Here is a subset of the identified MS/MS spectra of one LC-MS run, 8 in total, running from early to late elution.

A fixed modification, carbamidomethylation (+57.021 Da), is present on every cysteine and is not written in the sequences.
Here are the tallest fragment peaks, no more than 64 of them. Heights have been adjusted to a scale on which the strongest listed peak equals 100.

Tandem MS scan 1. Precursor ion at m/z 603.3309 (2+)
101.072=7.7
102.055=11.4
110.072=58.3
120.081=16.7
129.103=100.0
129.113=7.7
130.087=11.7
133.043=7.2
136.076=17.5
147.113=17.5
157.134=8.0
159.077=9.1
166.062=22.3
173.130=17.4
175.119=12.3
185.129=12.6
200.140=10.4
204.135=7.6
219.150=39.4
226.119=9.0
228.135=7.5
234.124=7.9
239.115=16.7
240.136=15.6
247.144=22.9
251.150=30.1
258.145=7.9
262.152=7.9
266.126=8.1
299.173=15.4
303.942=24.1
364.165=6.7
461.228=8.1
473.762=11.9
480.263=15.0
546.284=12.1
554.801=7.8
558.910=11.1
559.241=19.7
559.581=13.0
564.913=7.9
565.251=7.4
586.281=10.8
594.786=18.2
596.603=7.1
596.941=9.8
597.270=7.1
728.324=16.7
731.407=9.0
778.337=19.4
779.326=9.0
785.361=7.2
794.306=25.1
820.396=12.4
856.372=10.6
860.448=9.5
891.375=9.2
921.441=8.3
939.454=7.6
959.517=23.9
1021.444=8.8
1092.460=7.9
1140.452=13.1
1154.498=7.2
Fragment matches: 147.11 [y1 +K]; 731.41 [y6]; 860.45 [y7 +E]; 959.52 [y8 +V]; 480.26 [y8^2+]; 247.14 [b2 +FV]; 129.10 [y1-H2O]; 130.09 [y1-NH3]; 258.15 [y2-NH3]; 586.28 [y5-NH3]; 219.15 [a2]; 101.07 [imm Q]; 102.06 [imm E]; 120.08 [imm F]
Shortlist: {"FVVEKAEQQK": "90%"}
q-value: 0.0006; Neutral mass: 1204.647 Da

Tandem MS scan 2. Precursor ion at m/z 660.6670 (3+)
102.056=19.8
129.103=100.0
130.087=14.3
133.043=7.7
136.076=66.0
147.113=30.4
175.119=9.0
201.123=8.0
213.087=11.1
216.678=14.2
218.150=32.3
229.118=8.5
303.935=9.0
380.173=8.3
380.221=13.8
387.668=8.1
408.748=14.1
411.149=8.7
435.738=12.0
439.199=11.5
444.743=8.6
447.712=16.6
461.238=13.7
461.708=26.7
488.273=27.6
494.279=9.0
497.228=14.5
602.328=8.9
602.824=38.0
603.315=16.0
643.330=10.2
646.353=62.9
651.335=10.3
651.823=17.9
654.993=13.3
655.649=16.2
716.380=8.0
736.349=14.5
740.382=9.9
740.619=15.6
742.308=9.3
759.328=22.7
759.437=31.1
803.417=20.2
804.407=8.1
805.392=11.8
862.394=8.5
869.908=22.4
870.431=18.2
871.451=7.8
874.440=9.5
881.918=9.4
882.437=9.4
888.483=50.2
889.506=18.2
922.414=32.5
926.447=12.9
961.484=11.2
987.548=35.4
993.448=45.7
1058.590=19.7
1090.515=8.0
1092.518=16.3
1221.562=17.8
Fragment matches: 147.11 [y1 +K]; 218.15 [y2 +A]; 461.24 [y4 +NE]; 646.35 [y6 +GK]; 759.44 [y7 +L]; 380.22 [y7^2+]; 888.48 [y8 +E]; 444.74 [y8^2+]; 987.55 [y9 +V]; 494.28 [y9^2+]; 1058.59 [y10 +A]; 805.39 [y14^2+]; 869.91 [y15^2+ +E]; 926.45 [y16^2+ +I]; 380.17 [b6^2+]; 922.41 [b7 +Y]; 461.71 [b7^2+]; 993.45 [b8 +A]; 497.23 [b8^2+]; 1092.52 [b9 +V]; 1221.56 [b10 +E]; 881.92 [b15^2+]; 129.10 [y1-H2O]; 130.09 [y1-NH3]; 201.12 [y2-NH3]; 871.45 [y8-NH3]; 435.74 [y8-H2O^2+]; 602.33 [y11-H2O^2+]; 654.99 [precursor-NH3^3+]; 229.12 [int. VE]; 102.06 [imm E]; 133.04 [imm C(cam)]; 136.08 [imm Y]
Shortlist: {"KIENCNYAVELGKNEAK": "99%"}
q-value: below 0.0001; Species: Mus musculus; Neutral mass: 1978.979 Da

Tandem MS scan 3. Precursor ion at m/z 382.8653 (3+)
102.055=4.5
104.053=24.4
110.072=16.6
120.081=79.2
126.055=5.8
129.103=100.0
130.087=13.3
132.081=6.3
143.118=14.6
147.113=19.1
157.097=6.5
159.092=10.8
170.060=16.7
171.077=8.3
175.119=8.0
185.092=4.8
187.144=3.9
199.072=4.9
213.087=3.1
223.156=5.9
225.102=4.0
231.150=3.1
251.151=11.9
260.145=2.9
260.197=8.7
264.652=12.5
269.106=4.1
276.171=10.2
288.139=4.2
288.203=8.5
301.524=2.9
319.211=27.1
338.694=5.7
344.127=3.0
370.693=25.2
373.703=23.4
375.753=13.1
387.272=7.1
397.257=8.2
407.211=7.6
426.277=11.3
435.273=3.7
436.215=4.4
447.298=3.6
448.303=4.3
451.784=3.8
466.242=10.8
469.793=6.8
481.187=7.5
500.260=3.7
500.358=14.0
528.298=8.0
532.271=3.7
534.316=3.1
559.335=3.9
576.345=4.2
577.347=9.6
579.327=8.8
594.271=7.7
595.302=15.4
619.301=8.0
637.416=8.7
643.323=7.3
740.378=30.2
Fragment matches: 147.11 [y1 +K]; 260.20 [y2 +I]; 397.26 [y3 +H]; 528.30 [y4 +M]; 264.65 [y4^2+]; 643.32 [y5 +D]; 740.38 [y6 +P]; 370.69 [y6^2+]; 436.22 [y7^2+ +M]; 500.26 [y8^2+ +K]; 276.17 [b2 +FK]; 407.21 [b3 +M]; 129.10 [y1-H2O]; 130.09 [y1-NH3]; 344.13 [int. MPD]; 481.19 [int. PDMH]; 594.27 [int. PDMHI]; 104.05 [imm M]; 110.07 [imm H]; 120.08 [imm F]
Shortlist: {"FKMPDMHIK": "99%"}
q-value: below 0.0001; Species: Mus musculus; Neutral mass: 1145.574 Da

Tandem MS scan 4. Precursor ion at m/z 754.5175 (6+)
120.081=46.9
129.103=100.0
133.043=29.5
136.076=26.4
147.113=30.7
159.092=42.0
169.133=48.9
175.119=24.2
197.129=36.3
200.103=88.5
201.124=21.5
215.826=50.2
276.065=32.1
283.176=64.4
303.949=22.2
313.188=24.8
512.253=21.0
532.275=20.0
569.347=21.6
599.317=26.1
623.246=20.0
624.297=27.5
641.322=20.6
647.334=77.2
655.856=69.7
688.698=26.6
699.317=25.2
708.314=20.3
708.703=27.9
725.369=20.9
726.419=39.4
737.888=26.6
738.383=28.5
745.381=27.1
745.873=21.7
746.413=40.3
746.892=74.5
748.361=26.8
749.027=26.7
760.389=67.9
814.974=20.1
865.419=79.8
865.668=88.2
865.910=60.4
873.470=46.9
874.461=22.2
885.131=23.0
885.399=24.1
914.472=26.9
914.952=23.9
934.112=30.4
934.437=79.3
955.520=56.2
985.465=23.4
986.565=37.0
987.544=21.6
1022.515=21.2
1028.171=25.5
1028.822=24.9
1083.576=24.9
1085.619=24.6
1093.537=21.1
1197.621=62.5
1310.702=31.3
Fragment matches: 175.12 [y1 +R]; 532.28 [y4 +DLE]; 760.39 [y6 +LD]; 873.47 [y7 +L]; 986.57 [y8 +L]; 1085.62 [y9 +V]; 934.11 [y24^3+]; 1028.17 [y27^3+ +PGK]; 1093.54 [y29^3+ +PV]; 276.07 [b2 +CD]; 133.04 [a1]
Shortlist: {"CDTCSQQHQVPVPGKPGGHGIHCEVCDHCVVLLLDDLER": "90%"}
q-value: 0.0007; Neutral mass: 4521.061 Da

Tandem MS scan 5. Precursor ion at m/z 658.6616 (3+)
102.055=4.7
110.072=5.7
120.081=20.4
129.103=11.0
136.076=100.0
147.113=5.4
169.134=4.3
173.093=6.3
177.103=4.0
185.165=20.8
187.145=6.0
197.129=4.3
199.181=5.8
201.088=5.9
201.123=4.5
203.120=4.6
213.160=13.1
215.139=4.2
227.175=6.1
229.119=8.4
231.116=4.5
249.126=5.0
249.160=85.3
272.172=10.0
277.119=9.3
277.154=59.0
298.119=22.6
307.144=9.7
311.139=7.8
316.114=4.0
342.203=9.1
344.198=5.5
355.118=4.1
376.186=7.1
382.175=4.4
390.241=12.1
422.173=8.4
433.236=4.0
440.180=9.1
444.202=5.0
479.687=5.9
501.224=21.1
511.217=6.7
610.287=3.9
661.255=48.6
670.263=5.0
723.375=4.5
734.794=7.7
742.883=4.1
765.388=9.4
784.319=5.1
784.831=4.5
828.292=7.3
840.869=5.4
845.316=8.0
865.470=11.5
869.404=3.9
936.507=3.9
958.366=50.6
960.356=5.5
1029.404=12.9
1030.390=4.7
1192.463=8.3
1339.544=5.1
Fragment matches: 272.17 [y2 +PR]; 865.47 [y7]; 433.24 [y7^2+]; 936.51 [y8 +A]; 201.09 [b2 +AE]; 316.11 [b3 +D]; 173.09 [a2]; 344.20 [int. PVF]; 102.06 [imm E]; 110.07 [imm H]; 120.08 [imm F]; 136.08 [imm Y]
Shortlist: {"AEDFTPVFMAPPVHYPR": "90%"}
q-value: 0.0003; Species: Mus musculus; Neutral mass: 1972.963 Da

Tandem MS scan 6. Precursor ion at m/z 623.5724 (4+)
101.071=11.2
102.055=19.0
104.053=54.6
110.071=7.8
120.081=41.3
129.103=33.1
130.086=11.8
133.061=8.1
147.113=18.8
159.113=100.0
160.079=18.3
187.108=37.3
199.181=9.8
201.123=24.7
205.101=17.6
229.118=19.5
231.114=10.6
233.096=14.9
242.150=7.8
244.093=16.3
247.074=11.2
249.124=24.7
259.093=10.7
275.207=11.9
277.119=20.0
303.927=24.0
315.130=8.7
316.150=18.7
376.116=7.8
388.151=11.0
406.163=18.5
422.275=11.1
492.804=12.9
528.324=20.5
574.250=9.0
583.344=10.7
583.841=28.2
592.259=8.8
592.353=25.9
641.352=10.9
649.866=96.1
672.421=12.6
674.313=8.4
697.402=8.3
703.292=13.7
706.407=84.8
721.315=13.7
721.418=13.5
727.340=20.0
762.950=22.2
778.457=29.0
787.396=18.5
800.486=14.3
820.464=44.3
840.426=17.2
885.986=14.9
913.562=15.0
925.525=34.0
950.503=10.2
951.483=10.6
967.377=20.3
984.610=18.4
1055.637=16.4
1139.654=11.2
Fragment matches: 147.11 [y1 +K]; 275.21 [y2 +K]; 422.28 [y3 +F]; 672.42 [y5 +HL]; 800.49 [y6 +Q]; 913.56 [y7 +L]; 984.61 [y8 +A]; 492.80 [y8^2+]; 1055.64 [y9 +A]; 528.32 [y9^2+]; 592.35 [y10^2+ +Q]; 649.87 [y11^2+ +D]; 706.41 [y12^2+ +L]; 762.95 [y13^2+ +I]; 820.46 [y14^2+ +D]; 885.99 [y15^2+ +M]; 950.50 [y16^2+ +E]; 187.11 [b2 +SV]; 316.15 [b3 +E]; 592.26 [b5 +FE]; 967.38 [b8 +EMD]; 129.10 [y1-H2O]; 130.09 [y1-NH3]; 583.84 [y10-NH3^2+]; 641.35 [y11-NH3^2+]; 697.40 [y12-H2O^2+]; 574.25 [b5-H2O]; 703.29 [b6-H2O]; 159.11 [a2]; 201.12 [int. VE-CO]; 229.12 [int. VE]; 242.15 [int. LQ]; 244.09 [int. DQ]; 247.07 [int. MD]; 249.12 [int. EF-CO]; 259.09 [int. EE]; 277.12 [int. EF]; 315.13 [int. DQA]; 376.12 [int. EMD]; 388.15 [int. EFE-H2O]; 406.16 [int. EFE]; 101.07 [imm Q]; 102.06 [imm E]; 104.05 [imm M]; 110.07 [imm H]; 120.08 [imm F]
Shortlist: {"SVEFEEMDILDQAALQHLFKK": "99%"}
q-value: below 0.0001; Species: Mus musculus; Neutral mass: 2490.260 Da

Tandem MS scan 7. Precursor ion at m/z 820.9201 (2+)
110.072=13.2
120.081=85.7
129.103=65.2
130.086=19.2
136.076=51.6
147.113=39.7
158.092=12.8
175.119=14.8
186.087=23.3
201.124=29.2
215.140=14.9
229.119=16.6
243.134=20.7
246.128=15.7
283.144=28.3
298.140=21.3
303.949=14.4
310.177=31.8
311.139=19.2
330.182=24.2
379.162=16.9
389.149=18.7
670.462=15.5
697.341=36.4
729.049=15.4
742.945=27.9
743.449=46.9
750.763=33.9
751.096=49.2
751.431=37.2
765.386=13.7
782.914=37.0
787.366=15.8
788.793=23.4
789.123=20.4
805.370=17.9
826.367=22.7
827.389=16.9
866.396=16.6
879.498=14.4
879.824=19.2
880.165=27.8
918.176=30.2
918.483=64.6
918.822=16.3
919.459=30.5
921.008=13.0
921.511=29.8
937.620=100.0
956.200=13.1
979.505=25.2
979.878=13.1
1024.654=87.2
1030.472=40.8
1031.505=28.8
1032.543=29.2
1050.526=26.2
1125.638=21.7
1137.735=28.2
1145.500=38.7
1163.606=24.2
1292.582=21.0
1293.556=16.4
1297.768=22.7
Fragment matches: 175.12 [y1 +R]; 866.40 [y7]; 1050.53 [y9 +AI]; 1163.61 [y10 +L]; 379.16 [b3 +TYN]; 158.09 [y1-NH3]; 120.08 [imm F]; 136.08 [imm Y]
Shortlist: {"TYNVLAILDFNSDR": "90%"}
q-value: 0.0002; Species: Mus musculus; Neutral mass: 1639.826 Da
Likely also present: NAGTCLSPAVIVGLLR (2+), giving 186.09 [b2]; 670.46 [y6]; 937.62 [y9]; 1024.65 [y10]; 1137.74 [y11]; 1297.77 [y12]

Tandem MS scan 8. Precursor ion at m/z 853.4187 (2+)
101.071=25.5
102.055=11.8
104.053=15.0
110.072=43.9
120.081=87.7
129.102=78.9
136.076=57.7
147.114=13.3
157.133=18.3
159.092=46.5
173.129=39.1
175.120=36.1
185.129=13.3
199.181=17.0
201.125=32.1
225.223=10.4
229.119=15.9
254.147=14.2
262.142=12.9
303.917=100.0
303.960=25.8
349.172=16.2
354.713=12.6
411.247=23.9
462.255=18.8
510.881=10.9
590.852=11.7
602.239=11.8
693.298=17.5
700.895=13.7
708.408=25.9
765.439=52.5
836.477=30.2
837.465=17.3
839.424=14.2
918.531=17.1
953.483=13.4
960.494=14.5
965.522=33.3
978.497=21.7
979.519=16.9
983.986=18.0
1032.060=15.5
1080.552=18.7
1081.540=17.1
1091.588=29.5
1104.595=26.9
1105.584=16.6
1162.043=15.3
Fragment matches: 147.11 [y1 +K]; 262.14 [y2 +D]; 349.17 [y3 +S]; 462.26 [y4 +L]; 918.53 [y8]; 1104.60 [y9 +W]; 602.24 [b5]; 129.10 [y1-H2O]; 102.06 [imm E]; 104.05 [imm M]; 110.07 [imm H]; 120.08 [imm F]; 159.09 [imm W]
Shortlist: {"AMDFHWIETILSDK": "90%"}
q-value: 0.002; Species: Mus musculus; Neutral mass: 1704.823 Da

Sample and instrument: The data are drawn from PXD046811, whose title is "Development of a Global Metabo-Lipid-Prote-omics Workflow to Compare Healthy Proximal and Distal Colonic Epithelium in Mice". Species: Mus musculus. Recorded for this sample: genotype: wild type; health: healthy. The sample was digested using trypsin. The instrument was Q Exactive HF-X, and the fragmentation method was HCD.